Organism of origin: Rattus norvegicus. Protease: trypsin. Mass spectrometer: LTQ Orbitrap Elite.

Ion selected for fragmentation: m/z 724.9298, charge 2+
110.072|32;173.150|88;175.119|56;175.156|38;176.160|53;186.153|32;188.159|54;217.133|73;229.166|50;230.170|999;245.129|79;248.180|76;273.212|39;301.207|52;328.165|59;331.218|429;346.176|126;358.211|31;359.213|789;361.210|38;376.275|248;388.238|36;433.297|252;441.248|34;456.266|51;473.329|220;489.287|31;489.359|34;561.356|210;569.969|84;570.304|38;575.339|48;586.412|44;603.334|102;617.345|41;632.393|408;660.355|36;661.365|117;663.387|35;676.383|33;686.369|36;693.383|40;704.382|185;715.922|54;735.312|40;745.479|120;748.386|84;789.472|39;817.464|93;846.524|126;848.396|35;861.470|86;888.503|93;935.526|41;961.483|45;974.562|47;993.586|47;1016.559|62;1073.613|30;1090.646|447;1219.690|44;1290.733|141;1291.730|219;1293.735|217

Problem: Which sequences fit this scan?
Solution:
1. [+229.1629]-EPFTIAQGK[+229.1629] 0.99

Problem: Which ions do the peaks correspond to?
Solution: int(PF-CO) = 217.133, intact tag = 230.170, int(PF) = 245.129, int(PFT-H2O) = 328.165, a1 = 331.218, int(PFT) = 346.176, b1 = 359.213, y1 = 376.275, y2 = 433.297, b2 = 456.266, y3 = 561.356, a3 = 575.339, b3 = 603.334, y4 = 632.393, a4 = 676.383, b4-H2O = 686.369, b4 = 704.382, precursor-H2O++ = 715.922, y5 = 745.479, a5 = 789.472, b5 = 817.464, y6 = 846.524, b6 = 888.503, y7 = 993.586, b7 = 1016.559, y8-NH3 = 1073.613, y8 = 1090.646

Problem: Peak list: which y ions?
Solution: y1, y2, y3, y4, y5, y6, y7 and y8.

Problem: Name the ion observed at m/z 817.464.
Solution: The m/z 817.464 peak is b5, meaning the first 5 residues (EPFTI), charge 1+.

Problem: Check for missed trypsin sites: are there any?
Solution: The peptide contains none.

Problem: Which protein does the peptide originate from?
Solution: Protein DEK (Dek, Q6AXS3), residues 78 to 86.